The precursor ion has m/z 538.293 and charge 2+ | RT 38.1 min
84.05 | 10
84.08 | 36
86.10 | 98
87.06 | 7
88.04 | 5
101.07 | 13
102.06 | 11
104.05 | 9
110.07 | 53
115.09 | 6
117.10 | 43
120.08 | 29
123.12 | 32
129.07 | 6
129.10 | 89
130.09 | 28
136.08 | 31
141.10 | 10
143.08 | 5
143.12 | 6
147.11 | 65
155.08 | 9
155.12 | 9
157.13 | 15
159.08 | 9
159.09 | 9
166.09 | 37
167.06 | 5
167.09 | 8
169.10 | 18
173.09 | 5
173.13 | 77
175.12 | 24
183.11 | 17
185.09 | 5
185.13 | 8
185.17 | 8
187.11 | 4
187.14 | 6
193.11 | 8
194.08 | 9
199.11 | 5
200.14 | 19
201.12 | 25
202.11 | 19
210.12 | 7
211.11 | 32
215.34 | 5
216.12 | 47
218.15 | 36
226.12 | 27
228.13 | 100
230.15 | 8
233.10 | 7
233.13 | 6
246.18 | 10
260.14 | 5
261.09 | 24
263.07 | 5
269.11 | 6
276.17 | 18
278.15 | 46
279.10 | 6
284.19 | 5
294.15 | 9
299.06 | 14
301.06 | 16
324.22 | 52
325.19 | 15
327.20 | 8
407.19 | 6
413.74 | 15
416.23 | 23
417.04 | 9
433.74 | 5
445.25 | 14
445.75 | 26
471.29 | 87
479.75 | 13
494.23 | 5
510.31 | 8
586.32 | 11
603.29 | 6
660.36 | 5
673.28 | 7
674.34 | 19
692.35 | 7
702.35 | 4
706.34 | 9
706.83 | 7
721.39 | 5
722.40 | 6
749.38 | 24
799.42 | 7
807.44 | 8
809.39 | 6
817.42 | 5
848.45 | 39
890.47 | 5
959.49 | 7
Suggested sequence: VQVYDPQVK
P(correct): 99%
Calculated mass: 1074.5710 Da
Explained intensity: 35%
Cleavages seen: 7 of 8
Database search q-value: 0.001
Protein: UDP-glucose 6-dehydrogenase (UGD, D7FGR7)
Taxon: Ectocarpus siliculosus
Peak identities: 84.05 Imm-Q-NH3 | 84.08 Imm-K-NH3 | 88.04 Imm-D | 101.07 Imm-Q | 129.10 y1-H2O | 130.09 y1-NH3 | 136.08 Imm-Y | 147.11 y1 | 200.14 a2 | 210.12 b2-H2O | 211.11 b2-NH3 | 228.13 b2 | 246.18 y2 | 325.19 int. PQV | 327.20 b3 | 471.29 y4 | 479.75 y8-H2O(2+) | 586.32 y5 | 702.35 b6 | 749.38 y6 | 848.45 y7 | 959.49 y8-NH3

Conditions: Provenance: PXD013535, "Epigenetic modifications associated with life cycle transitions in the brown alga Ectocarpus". The analysed material came from Ectocarpus siliculosus. The sample: strain: Ec32; material: histones from isolated nuclei; extract: acid-extracted histones, SDS-PAGE gel band, protease digest. Digestion was done with trypsin. Instrument = Q Exactive HF-X; fragmentation = HCD.